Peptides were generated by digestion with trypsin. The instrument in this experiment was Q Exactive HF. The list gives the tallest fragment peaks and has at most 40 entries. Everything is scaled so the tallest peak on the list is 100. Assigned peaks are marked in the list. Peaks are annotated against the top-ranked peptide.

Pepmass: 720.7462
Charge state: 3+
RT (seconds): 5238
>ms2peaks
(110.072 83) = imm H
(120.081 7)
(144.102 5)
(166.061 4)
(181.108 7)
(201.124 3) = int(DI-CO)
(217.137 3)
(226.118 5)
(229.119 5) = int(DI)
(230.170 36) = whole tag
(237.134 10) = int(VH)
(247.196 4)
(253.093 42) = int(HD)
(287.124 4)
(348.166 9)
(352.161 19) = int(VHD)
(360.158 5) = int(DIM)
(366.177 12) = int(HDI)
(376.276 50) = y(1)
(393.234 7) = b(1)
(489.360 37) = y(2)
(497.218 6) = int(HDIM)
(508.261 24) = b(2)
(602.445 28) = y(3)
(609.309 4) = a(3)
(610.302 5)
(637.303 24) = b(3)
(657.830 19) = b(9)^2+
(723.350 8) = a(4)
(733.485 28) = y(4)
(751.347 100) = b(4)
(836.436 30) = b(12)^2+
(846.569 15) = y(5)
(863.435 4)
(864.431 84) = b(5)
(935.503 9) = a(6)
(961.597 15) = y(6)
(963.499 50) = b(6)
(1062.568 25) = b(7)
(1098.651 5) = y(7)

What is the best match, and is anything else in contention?
[+229.1629]-YDENLVVHDIMLLK[+229.1629] (prob. 99%)

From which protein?
Chymase (Cma1, P21844), residues 102 to 115.

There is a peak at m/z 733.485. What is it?
The peak at m/z 733.485 belongs to y(4), i.e. the last 4 residues (MLLK), charge 1+.

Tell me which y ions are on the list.
y1, y2, y3, y4, y5, y6 and y7.

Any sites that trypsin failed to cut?
Missed cleavages: none.